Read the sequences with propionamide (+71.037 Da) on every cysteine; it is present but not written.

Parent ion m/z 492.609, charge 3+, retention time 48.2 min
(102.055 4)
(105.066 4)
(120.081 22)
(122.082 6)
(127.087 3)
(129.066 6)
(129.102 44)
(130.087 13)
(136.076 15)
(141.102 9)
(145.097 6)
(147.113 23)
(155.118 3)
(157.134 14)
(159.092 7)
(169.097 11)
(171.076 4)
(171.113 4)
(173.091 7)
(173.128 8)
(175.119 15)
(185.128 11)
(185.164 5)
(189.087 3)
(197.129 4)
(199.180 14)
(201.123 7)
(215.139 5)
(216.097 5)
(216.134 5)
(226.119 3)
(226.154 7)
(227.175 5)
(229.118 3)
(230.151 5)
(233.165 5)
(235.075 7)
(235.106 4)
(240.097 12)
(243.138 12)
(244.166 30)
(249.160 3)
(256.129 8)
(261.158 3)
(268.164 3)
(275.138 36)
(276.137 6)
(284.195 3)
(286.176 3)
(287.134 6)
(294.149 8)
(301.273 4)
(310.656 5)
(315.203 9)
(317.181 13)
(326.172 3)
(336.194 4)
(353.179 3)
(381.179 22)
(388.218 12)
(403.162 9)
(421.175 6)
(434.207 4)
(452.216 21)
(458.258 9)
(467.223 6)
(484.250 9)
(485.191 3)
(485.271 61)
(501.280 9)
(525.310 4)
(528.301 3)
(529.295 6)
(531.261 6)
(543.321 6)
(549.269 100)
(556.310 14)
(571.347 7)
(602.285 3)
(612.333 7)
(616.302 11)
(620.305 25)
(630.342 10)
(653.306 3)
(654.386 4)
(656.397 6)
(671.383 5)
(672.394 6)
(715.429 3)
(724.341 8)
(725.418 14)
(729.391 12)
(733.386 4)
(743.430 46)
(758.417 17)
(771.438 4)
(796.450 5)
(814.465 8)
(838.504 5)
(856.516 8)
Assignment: LSKEITALAPASM[Oxidation]K, 0.65; LSKELTALAPASM[Oxidation]K, 0.35
Leucine and isoleucine cannot be told apart here.
Precursor neutral mass: 1474.805 Da
Labelled peaks, assuming the first: [(549.269, "y5"), (485.271, "y5-CH4SO"), (743.430, "b7"), (129.102, "y1-H2O"), (275.138, "y5++"), (620.305, "y6"), (147.113, "y1"), (381.179, "y3"), (452.216, "y4"), (556.310, "y6-CH4SO"), (725.418, "b7-H2O"), (317.181, "y3-CH4SO"), (130.087, "y1-NH3"), (243.138, "y5-CH4SO++"), (388.218, "y4-CH4SO"), (403.162, "int PASM[Oxidation]"), (458.258, "b4"), (856.516, "b8"), (256.129, "int PAS"), (173.128, "a2"), (294.149, "y2"), (201.123, "b2"), (571.347, "b5"), (531.261, "y5-H2O"), (672.394, "b6"), (276.137, "y2-H2O"), (838.504, "b8-H2O"), (310.656, "y6++"), (230.151, "y2-CH4SO"), (102.055, "E immonium"), (733.386, "y7"), (434.207, "y4-H2O"), (654.386, "b6-H2O"), (715.429, "a7"), (286.176, "b5++")]

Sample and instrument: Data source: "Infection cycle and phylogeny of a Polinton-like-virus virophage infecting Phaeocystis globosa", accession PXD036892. The sample: method: Q Exactive HF. Digest: trypsin. Fragment ions were generated by HCD.